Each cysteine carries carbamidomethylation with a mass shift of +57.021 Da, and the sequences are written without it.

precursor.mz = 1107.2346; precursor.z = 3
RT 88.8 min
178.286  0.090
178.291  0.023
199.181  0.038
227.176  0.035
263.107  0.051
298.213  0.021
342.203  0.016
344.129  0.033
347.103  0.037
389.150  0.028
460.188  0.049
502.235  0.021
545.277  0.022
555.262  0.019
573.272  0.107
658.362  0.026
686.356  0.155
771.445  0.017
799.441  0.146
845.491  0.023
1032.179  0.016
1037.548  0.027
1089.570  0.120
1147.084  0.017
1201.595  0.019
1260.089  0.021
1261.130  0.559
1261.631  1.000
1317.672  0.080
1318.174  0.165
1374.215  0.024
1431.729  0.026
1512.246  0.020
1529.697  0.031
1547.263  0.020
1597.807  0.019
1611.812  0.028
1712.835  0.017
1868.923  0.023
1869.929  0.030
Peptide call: IIACDLLPMDPIVGVDFLQGDFRDELVMK 0.90
Mods: only the fixed ones
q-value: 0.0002
Organism: Escherichia coli
Order not fixed by the main ion series: P8-M9, P11-V13, G14-V15, F17-D21, F22-K29
Marked peaks:
178.286  0.090 = unassigned
178.291  0.023 = unassigned
199.181  0.038 = a(2)
227.176  0.035 = b(2)
263.107  0.051 = unassigned
298.213  0.021 = b(3)
342.203  0.016 = int DLL
344.129  0.033 = int PMD
347.103  0.037 = int ACD
389.150  0.028 = int CDL
460.188  0.049 = int IACD
502.235  0.021 = int CDLL
545.277  0.022 = a(5)
555.262  0.019 = b(5)-H2O
573.272  0.107 = b(5)
658.362  0.026 = a(6)
686.356  0.155 = b(6)
771.445  0.017 = a(7)
799.441  0.146 = b(7)
845.491  0.023 = unassigned
1032.179  0.016 = unassigned
1037.548  0.027 = y(8)
1089.570  0.120 = y(19)²⁺
1147.084  0.017 = y(20)²⁺
1201.595  0.019 = unassigned
1260.089  0.021 = unassigned
1261.130  0.559 = y(22)²⁺
1261.631  1.000 = y(22)²⁺ 13C
1317.672  0.080 = y(23)²⁺
1318.174  0.165 = y(23)²⁺ 13C
1374.215  0.024 = y(24)²⁺
1431.729  0.026 = y(25)²⁺
1512.246  0.020 = unassigned
1529.697  0.031 = unassigned
1547.263  0.020 = y(27)²⁺
1597.807  0.019 = y(13)
1611.812  0.028 = unassigned
1712.835  0.017 = y(14)
1868.923  0.023 = y(16)
1869.929  0.030 = y(16) 13C

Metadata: The sample is from Escherichia coli. The sample: fraction: peptide SEC fraction 6. The proteins underwent trypsin digestion. Precursors were fragmented using HCD; instrument: Orbitrap Fusion Lumos.